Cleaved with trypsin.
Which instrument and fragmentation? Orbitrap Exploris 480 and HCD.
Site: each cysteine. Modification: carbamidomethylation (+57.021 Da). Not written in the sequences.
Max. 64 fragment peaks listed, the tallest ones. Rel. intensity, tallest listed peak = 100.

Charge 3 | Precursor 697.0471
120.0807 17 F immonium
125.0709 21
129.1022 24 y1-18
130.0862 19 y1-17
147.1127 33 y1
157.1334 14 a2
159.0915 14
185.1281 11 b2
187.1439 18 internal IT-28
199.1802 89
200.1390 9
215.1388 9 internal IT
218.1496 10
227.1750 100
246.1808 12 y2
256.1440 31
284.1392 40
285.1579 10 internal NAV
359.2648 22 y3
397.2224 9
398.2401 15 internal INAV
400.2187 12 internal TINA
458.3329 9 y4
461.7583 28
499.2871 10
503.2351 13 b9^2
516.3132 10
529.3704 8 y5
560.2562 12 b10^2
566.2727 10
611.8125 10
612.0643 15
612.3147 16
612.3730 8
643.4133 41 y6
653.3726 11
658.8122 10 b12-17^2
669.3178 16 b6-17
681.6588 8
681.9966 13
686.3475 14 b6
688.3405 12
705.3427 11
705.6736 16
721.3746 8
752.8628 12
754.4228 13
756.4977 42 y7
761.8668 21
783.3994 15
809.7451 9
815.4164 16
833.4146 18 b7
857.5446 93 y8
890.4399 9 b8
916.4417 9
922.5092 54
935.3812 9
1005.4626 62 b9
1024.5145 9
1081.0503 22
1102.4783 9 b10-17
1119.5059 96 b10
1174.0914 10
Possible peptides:
- IAERESFGDNITINAVLVK: high, 99%
Theoretical neutral mass: 2088.1215 Da
Precursor error: -1.0 ppm
Cleavages seen: 14 of 18
Observed mass: 2088.119 Da